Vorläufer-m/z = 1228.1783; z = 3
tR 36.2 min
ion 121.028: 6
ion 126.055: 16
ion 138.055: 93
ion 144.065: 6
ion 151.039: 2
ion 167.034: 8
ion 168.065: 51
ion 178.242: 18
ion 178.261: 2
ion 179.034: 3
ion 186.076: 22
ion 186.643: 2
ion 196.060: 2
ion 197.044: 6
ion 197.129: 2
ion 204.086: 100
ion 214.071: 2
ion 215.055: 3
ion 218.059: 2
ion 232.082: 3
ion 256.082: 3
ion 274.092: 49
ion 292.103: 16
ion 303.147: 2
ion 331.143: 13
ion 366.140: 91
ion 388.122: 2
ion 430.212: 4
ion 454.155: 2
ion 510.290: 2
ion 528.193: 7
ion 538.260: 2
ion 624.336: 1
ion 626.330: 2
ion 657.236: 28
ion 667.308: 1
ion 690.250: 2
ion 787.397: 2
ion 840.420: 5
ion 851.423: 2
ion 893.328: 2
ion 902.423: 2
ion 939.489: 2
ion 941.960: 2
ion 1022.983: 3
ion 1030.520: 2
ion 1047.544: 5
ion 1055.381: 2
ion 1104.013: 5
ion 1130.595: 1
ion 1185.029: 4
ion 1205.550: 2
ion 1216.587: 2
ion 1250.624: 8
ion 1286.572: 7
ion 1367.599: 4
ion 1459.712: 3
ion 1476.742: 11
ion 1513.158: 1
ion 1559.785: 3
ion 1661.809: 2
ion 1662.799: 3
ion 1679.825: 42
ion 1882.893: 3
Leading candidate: C[Carbamidomethyl]GLVPVLAENYN[Glycan:HexNAc4Hex5NeuAc2]K picked at isotope +1, 0.90
Mods: carbamidomethylation on C1 and an N-glycan of composition HexNAc4Hex5NeuAc2 on N12; Molecular formula: C149H241N23O81S; Intensity explained: 82%; Cleavages seen: 7 of 12; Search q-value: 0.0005; Protein match: Serotransferrin (TF, P02787); Residues: 421-433; Order not shown by the fragments: C1-G2, P5-V6, L7-A8, N10-Y11, N12-K13
What each peak is:
oxonium HexNAc fragment: 138.055
oxonium HexNAc fragment: 144.065
oxonium HexNAc-2H2O: 168.065
oxonium HexNAc-H2O: 186.076
internal VP: 197.129
oxonium HexNAc: 204.086
b2: 218.059
oxonium NeuAc-H2O: 274.092
oxonium NeuAc: 292.103
a3: 303.147
b3: 331.143
oxonium HexHexNAc: 366.140
b4: 430.212
internal PVLAE: 510.290
oxonium Hex2HexNAc: 528.193
y4: 538.260
internal PVLAEN: 624.336
b6: 626.330
oxonium HexHexNAcNeuAc: 657.236
y5: 667.308
Y1^2: 840.420
y7: 851.423
b9: 939.489
Y2^2: 941.960
Y3^2: 1022.983
y9-NH3: 1030.520
y9: 1047.544
Y4^2: 1104.013
Y5^2: 1185.029
b11: 1216.587
Y0: 1476.742
Y1: 1679.825
Y2: 1882.893

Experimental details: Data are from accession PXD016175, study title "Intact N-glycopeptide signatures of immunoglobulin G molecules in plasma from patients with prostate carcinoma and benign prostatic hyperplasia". The biological material was derived from Homo sapiens. The proteins had been digested by trypsin. These are HCD spectra acquired on Orbitrap Fusion Lumos.